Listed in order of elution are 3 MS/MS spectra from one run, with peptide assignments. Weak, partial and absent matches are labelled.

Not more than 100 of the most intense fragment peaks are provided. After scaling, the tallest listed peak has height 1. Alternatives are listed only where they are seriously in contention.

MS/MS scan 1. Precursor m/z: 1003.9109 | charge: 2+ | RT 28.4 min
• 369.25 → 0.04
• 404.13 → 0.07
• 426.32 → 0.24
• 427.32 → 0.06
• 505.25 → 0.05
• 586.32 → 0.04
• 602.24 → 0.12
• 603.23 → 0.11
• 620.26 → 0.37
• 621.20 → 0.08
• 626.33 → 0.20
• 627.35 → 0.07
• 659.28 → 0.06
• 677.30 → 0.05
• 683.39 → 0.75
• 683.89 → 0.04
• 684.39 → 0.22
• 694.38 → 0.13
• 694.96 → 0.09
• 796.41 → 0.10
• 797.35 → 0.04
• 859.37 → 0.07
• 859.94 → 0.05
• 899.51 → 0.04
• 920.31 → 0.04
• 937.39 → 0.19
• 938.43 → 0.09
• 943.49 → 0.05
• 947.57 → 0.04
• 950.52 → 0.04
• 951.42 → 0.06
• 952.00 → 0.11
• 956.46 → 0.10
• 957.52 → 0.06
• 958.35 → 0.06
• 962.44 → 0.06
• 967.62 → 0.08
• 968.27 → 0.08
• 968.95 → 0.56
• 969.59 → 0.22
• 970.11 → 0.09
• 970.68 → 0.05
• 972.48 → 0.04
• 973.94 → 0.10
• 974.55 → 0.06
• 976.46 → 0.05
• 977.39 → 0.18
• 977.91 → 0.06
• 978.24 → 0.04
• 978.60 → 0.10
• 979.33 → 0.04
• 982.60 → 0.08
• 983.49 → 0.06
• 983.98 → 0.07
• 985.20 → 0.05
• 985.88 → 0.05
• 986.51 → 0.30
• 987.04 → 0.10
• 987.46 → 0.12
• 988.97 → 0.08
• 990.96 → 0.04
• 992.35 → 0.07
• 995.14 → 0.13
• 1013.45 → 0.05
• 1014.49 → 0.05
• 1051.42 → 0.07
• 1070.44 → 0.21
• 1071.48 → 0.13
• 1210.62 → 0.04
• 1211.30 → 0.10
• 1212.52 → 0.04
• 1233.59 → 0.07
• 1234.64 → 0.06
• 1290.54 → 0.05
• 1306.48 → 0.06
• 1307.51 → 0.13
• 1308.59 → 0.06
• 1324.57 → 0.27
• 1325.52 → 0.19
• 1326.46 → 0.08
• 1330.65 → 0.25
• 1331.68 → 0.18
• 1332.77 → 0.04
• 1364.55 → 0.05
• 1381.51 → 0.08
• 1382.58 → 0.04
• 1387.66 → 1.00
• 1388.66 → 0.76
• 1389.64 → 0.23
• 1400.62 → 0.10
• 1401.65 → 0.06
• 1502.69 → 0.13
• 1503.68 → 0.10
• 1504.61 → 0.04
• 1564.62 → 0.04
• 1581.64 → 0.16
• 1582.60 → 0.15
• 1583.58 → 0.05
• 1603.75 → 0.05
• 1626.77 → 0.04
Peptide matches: unknown

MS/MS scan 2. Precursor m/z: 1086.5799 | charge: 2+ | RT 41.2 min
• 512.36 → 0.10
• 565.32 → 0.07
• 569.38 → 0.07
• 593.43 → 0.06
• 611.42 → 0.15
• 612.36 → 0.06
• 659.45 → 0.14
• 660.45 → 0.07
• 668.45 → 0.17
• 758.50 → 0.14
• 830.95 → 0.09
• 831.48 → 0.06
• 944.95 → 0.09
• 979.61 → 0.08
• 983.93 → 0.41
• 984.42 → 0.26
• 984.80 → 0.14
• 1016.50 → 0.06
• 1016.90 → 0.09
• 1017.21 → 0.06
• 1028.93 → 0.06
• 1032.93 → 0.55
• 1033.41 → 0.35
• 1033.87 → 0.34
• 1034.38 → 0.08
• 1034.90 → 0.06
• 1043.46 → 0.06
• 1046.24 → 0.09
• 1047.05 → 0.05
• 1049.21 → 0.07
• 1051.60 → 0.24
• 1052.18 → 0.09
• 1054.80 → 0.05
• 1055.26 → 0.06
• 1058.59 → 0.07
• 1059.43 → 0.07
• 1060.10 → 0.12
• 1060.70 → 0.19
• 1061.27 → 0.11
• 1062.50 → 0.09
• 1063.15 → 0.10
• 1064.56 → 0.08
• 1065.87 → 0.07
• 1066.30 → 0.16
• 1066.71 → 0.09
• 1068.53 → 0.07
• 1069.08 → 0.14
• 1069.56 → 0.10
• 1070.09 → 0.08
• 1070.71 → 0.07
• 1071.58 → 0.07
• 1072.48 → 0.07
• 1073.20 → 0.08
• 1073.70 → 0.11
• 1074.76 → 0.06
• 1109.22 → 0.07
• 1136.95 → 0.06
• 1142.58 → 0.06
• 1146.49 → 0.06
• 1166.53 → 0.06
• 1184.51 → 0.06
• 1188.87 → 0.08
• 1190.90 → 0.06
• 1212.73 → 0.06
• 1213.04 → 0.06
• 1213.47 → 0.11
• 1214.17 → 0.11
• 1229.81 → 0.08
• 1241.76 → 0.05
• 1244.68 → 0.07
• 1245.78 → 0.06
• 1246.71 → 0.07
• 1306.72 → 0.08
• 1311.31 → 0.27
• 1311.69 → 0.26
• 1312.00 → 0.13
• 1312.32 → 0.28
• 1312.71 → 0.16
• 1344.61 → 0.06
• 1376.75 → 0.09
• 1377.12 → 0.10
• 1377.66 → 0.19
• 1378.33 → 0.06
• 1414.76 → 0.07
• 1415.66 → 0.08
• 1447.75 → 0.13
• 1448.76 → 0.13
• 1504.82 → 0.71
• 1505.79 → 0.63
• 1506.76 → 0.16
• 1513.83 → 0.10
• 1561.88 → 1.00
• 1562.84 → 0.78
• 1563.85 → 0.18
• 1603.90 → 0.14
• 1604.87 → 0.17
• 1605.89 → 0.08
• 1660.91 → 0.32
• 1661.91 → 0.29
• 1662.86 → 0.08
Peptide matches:
1. LGELVVGPYD(+57.02)NTVVLEELR | 35%
2. other | 65%
Ion assignments:
y5	659.45
y6	758.50
y10	1244.68
y12	1504.82
y13	1561.88
y14	1660.91
y14 2+	830.95
b5	512.36
b6	611.42
b7	668.45
b13	1414.76
b14	1513.83
b6-H2O	593.43
b6 13C	612.36
y5 13C	660.45
y10 13C	1245.78
y12 13C	1505.79
y13 13C	1562.84
y14 13C	1661.91

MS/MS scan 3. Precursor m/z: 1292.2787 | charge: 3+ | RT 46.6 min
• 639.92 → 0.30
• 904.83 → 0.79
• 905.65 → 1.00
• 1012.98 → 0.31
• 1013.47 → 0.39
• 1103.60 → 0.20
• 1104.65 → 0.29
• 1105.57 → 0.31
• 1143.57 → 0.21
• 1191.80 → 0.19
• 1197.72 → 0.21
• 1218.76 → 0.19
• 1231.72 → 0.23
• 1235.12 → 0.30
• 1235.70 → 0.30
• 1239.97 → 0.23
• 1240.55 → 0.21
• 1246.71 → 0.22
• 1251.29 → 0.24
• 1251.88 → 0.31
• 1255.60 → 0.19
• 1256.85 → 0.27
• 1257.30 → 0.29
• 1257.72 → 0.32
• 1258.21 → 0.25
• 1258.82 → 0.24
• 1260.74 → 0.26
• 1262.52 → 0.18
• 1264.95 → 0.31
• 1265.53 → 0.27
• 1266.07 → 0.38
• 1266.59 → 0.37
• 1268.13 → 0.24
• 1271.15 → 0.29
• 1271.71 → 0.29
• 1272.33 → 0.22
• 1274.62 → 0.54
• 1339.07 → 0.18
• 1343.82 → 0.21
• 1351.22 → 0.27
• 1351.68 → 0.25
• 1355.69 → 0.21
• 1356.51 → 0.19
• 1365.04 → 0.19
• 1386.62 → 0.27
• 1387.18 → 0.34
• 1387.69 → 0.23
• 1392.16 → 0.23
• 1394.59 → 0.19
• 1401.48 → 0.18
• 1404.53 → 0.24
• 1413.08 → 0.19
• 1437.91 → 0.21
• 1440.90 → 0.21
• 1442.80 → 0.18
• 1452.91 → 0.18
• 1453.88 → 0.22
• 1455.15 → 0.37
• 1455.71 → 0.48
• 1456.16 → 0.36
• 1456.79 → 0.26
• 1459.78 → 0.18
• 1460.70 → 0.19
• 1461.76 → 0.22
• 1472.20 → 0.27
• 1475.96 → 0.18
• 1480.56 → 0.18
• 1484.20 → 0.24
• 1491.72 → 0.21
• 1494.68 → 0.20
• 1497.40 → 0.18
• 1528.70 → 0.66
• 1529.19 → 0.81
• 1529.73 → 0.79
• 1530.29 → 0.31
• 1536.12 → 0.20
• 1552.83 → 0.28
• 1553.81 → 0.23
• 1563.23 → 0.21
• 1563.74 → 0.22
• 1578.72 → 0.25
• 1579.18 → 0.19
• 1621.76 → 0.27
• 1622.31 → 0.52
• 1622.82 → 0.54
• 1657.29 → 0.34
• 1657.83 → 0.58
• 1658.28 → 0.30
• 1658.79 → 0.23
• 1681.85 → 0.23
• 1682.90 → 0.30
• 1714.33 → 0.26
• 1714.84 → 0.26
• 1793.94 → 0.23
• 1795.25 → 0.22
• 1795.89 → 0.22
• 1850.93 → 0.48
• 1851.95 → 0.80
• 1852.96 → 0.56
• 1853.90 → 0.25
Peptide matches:
1. D(+57.02)LYLASVFHATAFELDTDGNPFDQDIYGREELR | 65%
2. (+57.02)-DLYLASVFHATAFELDTDGNPFDQDIYGREELR | 20%
Ion assignments for the first candidate:
y10 2+	639.92
y17 2+	1012.98
y20 2+	1191.80
y21 2+	1264.95
y23 2+	1351.22
y24 2+	1386.62
y25 2+	1455.15
y26 2+	1529.19
y28 2+	1621.76
y29 2+	1657.29
y29 3+	1105.57
y31 2+	1795.25
y32 2+	1851.95
y32 3+	1235.12
b9	1103.60
b14	1622.82
y10-H2O	1260.74
b16 or b32 2+	1850.93

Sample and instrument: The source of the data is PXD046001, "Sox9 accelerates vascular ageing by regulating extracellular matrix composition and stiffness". The sample was taken from Homo sapiens. The sample: strain: primary aortic vascular smooth muscle cells; material: decellularized extracellular matrix; genotype: Sox9 overexpression; treatment: EGFP-CMV-Sox9 adenovirus; cell state: young (early passage). The proteins underwent trypsin digestion. Instrument: Orbitrap Fusion Lumos. Fragment masses are of low resolution, good to about 0.5 m/z.